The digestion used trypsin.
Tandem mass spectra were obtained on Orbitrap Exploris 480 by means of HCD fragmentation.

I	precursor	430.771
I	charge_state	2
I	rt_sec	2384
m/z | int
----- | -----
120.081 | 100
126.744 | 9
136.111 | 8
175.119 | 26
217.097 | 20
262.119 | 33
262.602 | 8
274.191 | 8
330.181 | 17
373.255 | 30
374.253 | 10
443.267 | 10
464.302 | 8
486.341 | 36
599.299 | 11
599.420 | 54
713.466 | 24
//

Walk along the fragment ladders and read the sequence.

With m/z 430.771 and charge 2+, the precursor has a neutral mass of 859.527 Da.

y ladder, starting at 19.018 for water plus a proton, read from the C-terminus:
y1 175.119: +156.101 = R
y2 274.191: +99.072 = V
y3 373.255: +99.064 = V
y4 486.341: +113.086 = L/I
y5 599.420: +113.079 = L/I
y6 713.466: +114.046 = N
Interval from the last y ion to the full peptide (MH+): 147.07 = F

This spectrum was matched to FNLLVVR, which has a computed mass of 859.528 Da. These steps cannot tell L from I.

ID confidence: very high, 99%
Interpreted peaks:
imm F 120.081
y1 175.119
b2 262.119
y2 274.191
y3 373.255
y4 486.341
y5 599.420
y6 713.466